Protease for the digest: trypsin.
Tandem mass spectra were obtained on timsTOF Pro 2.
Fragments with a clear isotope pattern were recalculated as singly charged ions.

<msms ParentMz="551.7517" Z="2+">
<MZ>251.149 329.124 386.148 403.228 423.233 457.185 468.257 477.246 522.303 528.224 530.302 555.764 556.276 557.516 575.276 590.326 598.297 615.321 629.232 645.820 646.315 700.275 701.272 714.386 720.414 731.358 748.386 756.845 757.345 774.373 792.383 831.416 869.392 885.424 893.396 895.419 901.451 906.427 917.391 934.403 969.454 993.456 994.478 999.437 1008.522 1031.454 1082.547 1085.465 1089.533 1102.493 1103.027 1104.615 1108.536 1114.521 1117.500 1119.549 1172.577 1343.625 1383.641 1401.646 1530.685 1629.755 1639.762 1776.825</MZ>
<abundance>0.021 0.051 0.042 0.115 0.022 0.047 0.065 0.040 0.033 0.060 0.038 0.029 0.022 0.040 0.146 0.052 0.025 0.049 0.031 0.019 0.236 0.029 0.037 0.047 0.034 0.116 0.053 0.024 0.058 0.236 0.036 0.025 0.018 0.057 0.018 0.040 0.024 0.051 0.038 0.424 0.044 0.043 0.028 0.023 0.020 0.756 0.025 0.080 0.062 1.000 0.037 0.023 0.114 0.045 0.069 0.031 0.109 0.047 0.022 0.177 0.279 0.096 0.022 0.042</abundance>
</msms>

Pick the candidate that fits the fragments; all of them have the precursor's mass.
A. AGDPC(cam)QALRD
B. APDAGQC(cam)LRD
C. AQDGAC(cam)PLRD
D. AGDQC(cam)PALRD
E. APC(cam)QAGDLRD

APC(cam)QAGDLRD, option E. The number of matched b and y ions is 5 for A, 5 for B, 5 for C, 6 for D and 11 for E.

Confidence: 99%
Annotated peaks: 403.228 y3, 575.276 y5, 646.315 y6, 774.373 y7, 934.403 y8, 1031.454 y9, 329.124 b3, 457.185 b4, 528.224 b5, 700.275 b7, 969.454 b9, 757.345 y7-NH3, 1102.493 prec, 386.148 internal-PC(cam)Q, 629.232 internal-PC(cam)QAGD